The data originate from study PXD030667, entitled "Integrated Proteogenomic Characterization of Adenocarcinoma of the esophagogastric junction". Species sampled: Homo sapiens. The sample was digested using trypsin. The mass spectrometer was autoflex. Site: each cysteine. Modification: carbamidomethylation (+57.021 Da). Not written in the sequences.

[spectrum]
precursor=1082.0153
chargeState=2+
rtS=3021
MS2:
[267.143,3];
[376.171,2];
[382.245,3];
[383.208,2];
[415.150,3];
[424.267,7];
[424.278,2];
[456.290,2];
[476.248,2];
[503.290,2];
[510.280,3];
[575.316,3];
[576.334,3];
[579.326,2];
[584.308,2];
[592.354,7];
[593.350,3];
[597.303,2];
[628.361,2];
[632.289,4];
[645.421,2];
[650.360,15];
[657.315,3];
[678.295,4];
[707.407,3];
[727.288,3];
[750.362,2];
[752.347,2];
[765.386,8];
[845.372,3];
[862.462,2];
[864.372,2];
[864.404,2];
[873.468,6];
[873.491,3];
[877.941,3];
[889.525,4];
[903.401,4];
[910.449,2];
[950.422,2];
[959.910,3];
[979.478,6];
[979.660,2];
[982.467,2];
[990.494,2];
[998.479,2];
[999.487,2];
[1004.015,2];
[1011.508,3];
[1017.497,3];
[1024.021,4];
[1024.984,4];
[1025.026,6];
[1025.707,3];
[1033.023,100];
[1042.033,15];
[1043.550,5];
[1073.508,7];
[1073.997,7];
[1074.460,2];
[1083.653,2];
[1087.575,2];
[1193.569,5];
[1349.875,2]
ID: PGLRPAPNS(ph)VDVDDFINTR (prob. 0.90)
Modified residues: phosphorylation on S9; Theoretical neutral mass: 2162.0157 Da; Matched intensity: 50%; Bonds covered: 7 of 18; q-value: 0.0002; Protein match: Cadherin-11 (CDH11, P55287); Residues: 706-724; Neutral mass: 2162.016 Da; Residues the ladder does not order: P1-R4, P5-A6, P7-S9, V10-D11, V12-D13, I16-R19
Interpreted peaks: b(4) 424.267 | int(FINT) 476.248 | y(4) 503.290 | b(6) 592.354 | y(5) 650.360 | y(6) 765.386 | y(8) 979.478 | y(18)-NH3++ 1024.984 | prec-H3PO4++ 1033.023 | prec-NH3++ 1073.508 | y(10) 1193.569